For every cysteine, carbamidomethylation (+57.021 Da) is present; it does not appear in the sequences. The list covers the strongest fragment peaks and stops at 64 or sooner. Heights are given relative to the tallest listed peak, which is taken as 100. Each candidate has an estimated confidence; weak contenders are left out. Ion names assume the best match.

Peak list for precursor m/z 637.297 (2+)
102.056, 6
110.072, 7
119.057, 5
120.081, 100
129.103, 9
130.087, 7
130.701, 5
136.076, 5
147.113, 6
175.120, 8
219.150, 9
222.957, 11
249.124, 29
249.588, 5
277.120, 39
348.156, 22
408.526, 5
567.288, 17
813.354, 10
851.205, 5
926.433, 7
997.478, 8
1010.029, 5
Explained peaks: 175.120 y_1; 567.288 y_5; 813.354 y_7; 926.433 y_8; 997.478 y_9; 277.120 b_2; 348.156 b_3; 249.124 a_2; 102.056 Imm-E; 120.081 Imm-F; 136.076 Imm-Y
Putative peptide: FEALMDYAASR
Certainty: 99%
PTMs: none | Calculated mass: 1272.5809 Da | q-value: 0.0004 | Protein match: Citrate synthase (SMACR_05990, A0A8S8ZT26) | Residues: 361-371 | Taxon: Sordaria macrospora | Order not fixed by the main ion series: F1-E2, M5-D6, Y7-S10

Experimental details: This one is from Sordaria macrospora. Conditions of this sample: material: mycelium, biotin affinity-enriched proteins; medium: Biomalt maize medium. Cleavage enzyme: trypsin. Spectrometer: Q Exactive HF. Multiply charged fragments may be listed at their singly charged m/z, since the data were charge-deconvoluted.